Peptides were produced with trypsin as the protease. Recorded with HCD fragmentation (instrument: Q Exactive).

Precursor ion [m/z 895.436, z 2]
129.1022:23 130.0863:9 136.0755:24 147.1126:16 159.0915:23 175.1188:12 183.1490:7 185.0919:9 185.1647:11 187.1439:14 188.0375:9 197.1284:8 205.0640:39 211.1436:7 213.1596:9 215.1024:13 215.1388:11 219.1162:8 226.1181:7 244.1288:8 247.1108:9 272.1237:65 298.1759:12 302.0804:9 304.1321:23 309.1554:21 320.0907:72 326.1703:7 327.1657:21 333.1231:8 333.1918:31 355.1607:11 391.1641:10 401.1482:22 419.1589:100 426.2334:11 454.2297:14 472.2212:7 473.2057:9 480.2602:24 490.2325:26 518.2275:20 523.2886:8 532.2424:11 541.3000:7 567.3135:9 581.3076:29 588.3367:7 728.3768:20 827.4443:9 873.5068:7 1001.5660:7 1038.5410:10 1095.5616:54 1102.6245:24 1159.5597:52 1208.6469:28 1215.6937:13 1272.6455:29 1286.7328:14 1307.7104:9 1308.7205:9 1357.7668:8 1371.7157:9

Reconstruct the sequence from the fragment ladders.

The precursor appears at m/z 895.436 with charge 2+; its neutral mass is 1788.857 Da.

y ladder from the C-terminus, baseline water + proton = 19.018:
y1 147.1126: +128.0948 = K
y2 333.1918: +186.0792 = W
y3 480.2602: +147.0684 = F
y4 581.3076: +101.0474 = T
y5 728.3768: +147.0692 = F
y6 827.4443: +99.0675 = V
y(n) 1159.5597: +332.1154 = a gap, not read here
y(n) 1272.6455: +113.0858 = L/I
y(n) 1371.7157: +99.0702 = V
From the last y ion up to MH+: 418.15 = a gap, not read here

Stepping through the b ions from the N-terminus, beginning from a proton (1.007):
b2 215.1024: +214.0951 = maybe D + V; order not shown
b3 272.1237: +57.0213 = G
b4 419.1589: +147.0352 = M(+15.99)
b5 518.2275: +99.0686 = V

Combined: [214.0951]GM[Oxidation]VL[332.1154]VFTFWK. These steps give only the mass of each gap. Each L may be isoleucine.

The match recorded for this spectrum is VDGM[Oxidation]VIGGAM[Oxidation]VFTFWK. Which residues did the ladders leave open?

The gap of 214.0951 is VD, calculated 214.095.
The gap of 332.1154 is GGAM[Oxidation], calculated 332.115.
The peptide's calculated mass is 1788.858 Da.

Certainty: 0.99
Labelled peaks:
y1-H2O: 129.1022
y1-NH3: 130.0863
y1: 147.1126
imm W: 159.0915
VI-CO internal: 185.1647
GM[Oxidation] internal: 205.0640
VI internal: 213.1596
b2: 215.1024
M[Oxidation]V-CO internal: 219.1162
a3: 244.1288
M[Oxidation]V internal: 247.1108
b3: 272.1237
GM[Oxidation]V internal: 304.1321
DGM[Oxidation] internal: 320.0907
GGAM[Oxidation] internal: 333.1231
y2: 333.1918
b4-CH4SO: 355.1607
a4: 391.1641
b4-H2O: 401.1482
b4: 419.1589
b5-CH4SO: 454.2297
y3: 480.2602
a5: 490.2325
b5: 518.2275
b6-CH4SO: 567.3135
y4: 581.3076
y5: 728.3768
y6: 827.4443
y9-CH4SO: 1038.5410
y10-CH4SO: 1095.5616
y10: 1159.5597
y11-CH4SO: 1208.6469
y11: 1272.6455
y12-CH4SO: 1307.7104
y12-CH4SO M+1: 1308.7205
y12: 1371.7157